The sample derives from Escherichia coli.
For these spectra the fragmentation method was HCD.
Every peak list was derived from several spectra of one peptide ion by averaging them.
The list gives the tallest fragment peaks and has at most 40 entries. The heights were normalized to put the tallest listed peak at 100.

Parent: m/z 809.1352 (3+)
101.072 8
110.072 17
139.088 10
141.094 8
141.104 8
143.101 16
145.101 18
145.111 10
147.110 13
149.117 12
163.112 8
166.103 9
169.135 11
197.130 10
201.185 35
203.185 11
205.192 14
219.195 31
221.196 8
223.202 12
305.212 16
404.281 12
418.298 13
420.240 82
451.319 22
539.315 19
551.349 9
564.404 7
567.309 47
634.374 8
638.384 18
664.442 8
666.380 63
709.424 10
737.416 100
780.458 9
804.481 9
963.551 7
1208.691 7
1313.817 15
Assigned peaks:
  451.319 y1
  305.212 whole tag
  404.281 b1
  551.349 b2
  101.072 Imm-Q
  1208.691 b8
  963.551 b6-18
Rank 1: (itraq8)-VFITDTVQPVINQGGTK(itraq8)
Confidence in the match: 0.90
Modifications: an iTRAQ 8-plex tag on the N-terminus and an iTRAQ 8-plex tag on K17
Chemical formula: C95[13C]14H181N27[15N]2O32
Calculated mass: 2424.3838 Da
Matched intensity: 11%
Bonds covered: 4 of 16
Protein: Uncharacterized lipoprotein YbaY (ybaY, P77717)
Residues: 129-145
Species: Escherichia coli
Residues whose order the peaks leave open: I3-Q8, P9-T16